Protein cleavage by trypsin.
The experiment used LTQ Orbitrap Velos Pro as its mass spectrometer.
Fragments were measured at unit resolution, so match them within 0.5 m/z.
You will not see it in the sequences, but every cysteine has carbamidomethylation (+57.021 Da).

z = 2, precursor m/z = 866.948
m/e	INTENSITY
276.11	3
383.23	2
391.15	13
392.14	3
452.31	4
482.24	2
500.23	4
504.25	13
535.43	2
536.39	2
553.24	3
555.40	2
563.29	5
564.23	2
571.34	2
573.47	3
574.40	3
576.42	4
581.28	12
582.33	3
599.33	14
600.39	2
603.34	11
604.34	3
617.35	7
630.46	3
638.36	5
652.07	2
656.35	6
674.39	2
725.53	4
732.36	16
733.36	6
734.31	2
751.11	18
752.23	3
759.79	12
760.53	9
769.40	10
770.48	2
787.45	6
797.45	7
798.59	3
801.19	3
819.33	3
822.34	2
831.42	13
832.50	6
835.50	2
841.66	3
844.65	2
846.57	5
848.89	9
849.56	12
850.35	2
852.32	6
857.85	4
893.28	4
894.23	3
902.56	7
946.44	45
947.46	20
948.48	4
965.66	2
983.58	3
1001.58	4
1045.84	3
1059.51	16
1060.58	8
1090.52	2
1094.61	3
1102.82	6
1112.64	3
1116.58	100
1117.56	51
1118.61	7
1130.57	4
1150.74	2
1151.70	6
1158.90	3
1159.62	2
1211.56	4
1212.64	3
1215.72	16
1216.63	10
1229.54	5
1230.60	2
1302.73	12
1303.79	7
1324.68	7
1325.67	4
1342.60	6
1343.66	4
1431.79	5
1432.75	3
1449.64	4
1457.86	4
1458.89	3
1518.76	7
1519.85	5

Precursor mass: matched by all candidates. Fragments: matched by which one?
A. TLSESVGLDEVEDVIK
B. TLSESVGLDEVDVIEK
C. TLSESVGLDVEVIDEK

Option C.

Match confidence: very high
Peak assignments:
y10 1116.58
y10 isotope 1117.56
y8 946.44
y8 isotope 947.46
y14-H2O++ 751.11
y11 1215.72
y6 732.36
y9 1059.51
b6-H2O 599.33
y4 504.25
y3 391.15
y7 831.42
y12 1302.73
y14++ 759.79
y5 603.34
y11 isotope 1216.63
b8-H2O 769.40
y9 isotope 1060.58
y14 1518.76
b9 902.56
y12 isotope 1303.79
b6 617.35
b13-H2O 1324.68
y7 isotope 832.50
b13 1342.60
b8 787.45
b7-H2O 656.35
y6 isotope 733.36
y13 1431.79
y14 isotope 1519.85
b12 1229.54
b13 isotope 1343.66
b5-H2O 500.23
b10 1001.58
b14 1457.86
b12-H2O 1211.56
b13-H2O isotope 1325.67
b11 1130.57
y2 276.11
y5 isotope 604.34
y13 isotope 1432.75
b14 isotope 1458.89
b12-H2O isotope 1212.64
b10-H2O 983.58
y3 isotope 392.14
b12 isotope 1230.60
b8-H2O isotope 770.48
b6-H2O isotope 600.39
b7 674.39